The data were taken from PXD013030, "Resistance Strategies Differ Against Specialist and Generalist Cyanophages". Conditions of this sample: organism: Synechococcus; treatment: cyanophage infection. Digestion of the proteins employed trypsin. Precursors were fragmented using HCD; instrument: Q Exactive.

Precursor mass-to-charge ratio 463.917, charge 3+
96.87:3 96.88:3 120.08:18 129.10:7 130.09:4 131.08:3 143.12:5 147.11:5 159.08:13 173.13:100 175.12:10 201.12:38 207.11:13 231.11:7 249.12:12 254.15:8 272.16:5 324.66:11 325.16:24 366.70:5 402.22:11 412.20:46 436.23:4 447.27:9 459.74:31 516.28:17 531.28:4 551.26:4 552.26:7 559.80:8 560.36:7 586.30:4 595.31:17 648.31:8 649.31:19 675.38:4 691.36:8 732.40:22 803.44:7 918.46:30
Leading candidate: SLASLN[Deamidated]AGDLSGKR [0.99]
Formula: C57H100N18O22
Theoretical neutral mass: 1388.7260 Da
Share of listed intensity explained: 61%
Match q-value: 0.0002
Marked peaks: int AS-CO = 131.08, int AS = 159.08, a2 = 173.13, y1 = 175.12, b2 = 201.12, b3-H2O = 254.15, b3 = 272.16, y7^2 = 366.70, y8^2 = 402.22, y4 = 447.27, y9^2 = 459.74, y10^2 = 516.28, y11^2 = 559.80, y12-H2O^2 = 586.30, y12^2 = 595.31, y6 = 675.38, y7 = 732.40, y8 = 803.44, y9 = 918.46